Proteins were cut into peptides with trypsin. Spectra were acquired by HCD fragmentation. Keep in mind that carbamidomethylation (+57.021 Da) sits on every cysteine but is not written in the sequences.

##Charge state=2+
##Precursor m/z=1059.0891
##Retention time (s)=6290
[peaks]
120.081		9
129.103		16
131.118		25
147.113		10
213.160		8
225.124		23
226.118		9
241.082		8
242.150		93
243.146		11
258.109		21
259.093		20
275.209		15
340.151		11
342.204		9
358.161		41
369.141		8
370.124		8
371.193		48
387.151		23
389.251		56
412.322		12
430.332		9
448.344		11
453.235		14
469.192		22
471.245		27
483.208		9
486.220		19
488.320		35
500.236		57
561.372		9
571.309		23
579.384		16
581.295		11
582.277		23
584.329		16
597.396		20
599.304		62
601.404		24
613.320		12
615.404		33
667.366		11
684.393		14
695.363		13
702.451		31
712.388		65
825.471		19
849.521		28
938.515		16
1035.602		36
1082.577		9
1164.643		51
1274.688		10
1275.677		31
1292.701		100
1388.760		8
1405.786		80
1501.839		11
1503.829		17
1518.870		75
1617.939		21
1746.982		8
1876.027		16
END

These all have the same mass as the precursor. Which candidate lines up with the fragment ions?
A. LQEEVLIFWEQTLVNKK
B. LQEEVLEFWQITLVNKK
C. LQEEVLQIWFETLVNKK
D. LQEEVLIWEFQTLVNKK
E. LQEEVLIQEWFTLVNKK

Selected: E, LQEEVLIQEWFTLVNKK. Count the b and y ions that match: 19 for A, 17 for B, 18 for C, 19 for D and 23 for E.

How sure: 99%
Matched peaks: 120.081: immonium F, 129.103: y1-H2O, 147.113: y1, 213.160: internal-VL, 225.124: b2-NH3, 241.082: internal-EE-H2O, 242.150: b2, 243.146: internal-NK, 258.109: internal-QE, 259.093: internal-EE, 275.209: y2, 340.151: internal-EEV-H2O, 342.204: internal-EVL, 358.161: internal-EEV, 369.141: internal-QEE-H2O, 371.193: b3, 387.151: internal-QEE, 389.251: y3, 471.245: internal-EEVL, 483.208: b4-NH3, 486.220: internal-QEEV, 488.320: y4, 500.236: b4, 571.309: a5, 581.295: b5-H2O, 582.277: b5-NH3, 599.304: b5, 601.404: y5, 684.393: a6, 695.363: b6-NH3, 702.451: y6, 712.388: b6, 825.471: b7, 849.521: y7, 938.515: y15^2+, 1035.602: y8, 1082.577: b9, 1164.643: y9, 1274.688: y10-H2O, 1275.677: y10-NH3, 1292.701: y10, 1388.760: y11-NH3, 1405.786: y11, 1501.839: y12-NH3, 1518.870: y12, 1617.939: y13, 1746.982: y14, 1876.027: y15